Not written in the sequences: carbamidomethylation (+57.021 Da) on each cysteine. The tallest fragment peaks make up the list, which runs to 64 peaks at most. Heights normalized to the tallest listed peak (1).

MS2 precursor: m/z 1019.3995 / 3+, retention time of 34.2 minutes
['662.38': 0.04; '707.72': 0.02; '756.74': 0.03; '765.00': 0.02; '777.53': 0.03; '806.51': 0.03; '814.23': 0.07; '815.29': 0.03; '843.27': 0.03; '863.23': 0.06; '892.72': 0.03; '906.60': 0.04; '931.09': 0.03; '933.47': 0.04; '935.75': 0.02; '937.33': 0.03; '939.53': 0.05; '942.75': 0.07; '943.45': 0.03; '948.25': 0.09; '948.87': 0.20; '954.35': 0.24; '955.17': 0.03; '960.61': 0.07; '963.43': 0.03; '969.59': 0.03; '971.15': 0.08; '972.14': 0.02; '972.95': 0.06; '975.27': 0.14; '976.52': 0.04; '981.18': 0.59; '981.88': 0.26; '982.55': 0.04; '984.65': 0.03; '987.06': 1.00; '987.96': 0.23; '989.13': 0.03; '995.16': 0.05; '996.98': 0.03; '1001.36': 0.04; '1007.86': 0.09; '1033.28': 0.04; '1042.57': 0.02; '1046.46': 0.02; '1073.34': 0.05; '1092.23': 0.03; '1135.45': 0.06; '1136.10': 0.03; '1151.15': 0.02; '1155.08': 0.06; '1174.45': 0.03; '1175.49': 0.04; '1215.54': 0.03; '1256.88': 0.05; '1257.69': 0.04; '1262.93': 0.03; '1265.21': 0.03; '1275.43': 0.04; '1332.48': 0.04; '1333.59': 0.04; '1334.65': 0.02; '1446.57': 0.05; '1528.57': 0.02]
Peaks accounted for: y5 = 662.38; y10 = 1275.43; y11 +G = 1332.48; y12 +N = 1446.57; y19^2 = 1135.45; b9 = 1174.45; b16^2 = 975.27; y20-H3PO4^2 = 1151.15; y21-H3PO4^2 = 1215.54; b17-H3PO4^2 = 976.52; precursor-H3PO4^3 = 987.06; y11+i = 1333.59
Hits:
1. KREDEEEEEGS[Phospho]IVNGS[Phospho]TTEDEEQTR (moderate, 65%)
2. KREDEEEEEGS[Phospho]IVNGST[Phospho]TEDEEQTR (very low, 25%)
3. KREDEEEEEGS[Phospho]IVNGSTT[Phospho]EDEEQTR (very low, 5%)
Localization is not certain.
Protein: Nexilin (Nexn, Q7TPW1); Protein's organism: Mus musculus

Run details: The sample analysed here came from Mus musculus. Conditions of this sample: material: heart; extract: phosphopeptide enrichment (Fe-IMAC); method: LTQ Orbitrap Velos, CID ion trap MS/MS. Proteins were digested with trypsin. Which fragmentation method? CID. Fragments were measured at unit resolution, so match them within 0.5 m/z.